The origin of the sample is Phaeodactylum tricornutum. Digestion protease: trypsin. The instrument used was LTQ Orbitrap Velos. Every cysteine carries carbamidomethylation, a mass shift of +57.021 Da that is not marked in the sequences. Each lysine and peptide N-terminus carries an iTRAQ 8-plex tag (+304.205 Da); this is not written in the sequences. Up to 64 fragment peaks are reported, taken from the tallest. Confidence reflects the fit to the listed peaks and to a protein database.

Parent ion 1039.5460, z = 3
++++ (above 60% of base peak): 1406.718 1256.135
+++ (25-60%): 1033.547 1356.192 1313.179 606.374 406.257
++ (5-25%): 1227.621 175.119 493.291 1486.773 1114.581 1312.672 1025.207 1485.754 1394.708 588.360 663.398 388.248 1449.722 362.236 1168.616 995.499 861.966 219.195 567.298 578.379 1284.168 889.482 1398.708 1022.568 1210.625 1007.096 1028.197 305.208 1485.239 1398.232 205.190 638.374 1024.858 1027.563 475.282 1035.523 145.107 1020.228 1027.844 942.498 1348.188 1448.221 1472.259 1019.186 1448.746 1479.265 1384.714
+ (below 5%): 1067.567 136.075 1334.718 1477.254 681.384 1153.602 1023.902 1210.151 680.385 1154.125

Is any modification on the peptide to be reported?
No modifications to list.

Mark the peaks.
175.119 = y1 | 1067.567 = y9 | 1168.616 = y10 | 1394.708 = y12 | 942.498 = y16^2 | 1035.523 = y18^2 | 1114.581 = y20^2 | 1227.621 = y22^2 | 1256.135 = y23^2 | 1312.672 = y24^2 | 1356.192 = y25^2 | 406.257 = b1 | 493.291 = b2 | 606.374 = b3 | 663.398 = b4 | 889.482 = b6 | 861.966 = b14^2 | 1153.602 = b20^2 | 1210.151 = b21^2 | 475.282 = b2-H2O | 588.360 = b3-H2O | 578.379 = a3 | 1033.547 = parent-H2O^3 | 136.075 = imm. Y | 1313.179 = y24^2 iso1

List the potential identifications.
- TSIGPEGTSVGYLRPETAQGLFVNYR, probability 99%

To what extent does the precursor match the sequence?
The calculated m/z is 1039.5488, so the error is -2.7 ppm.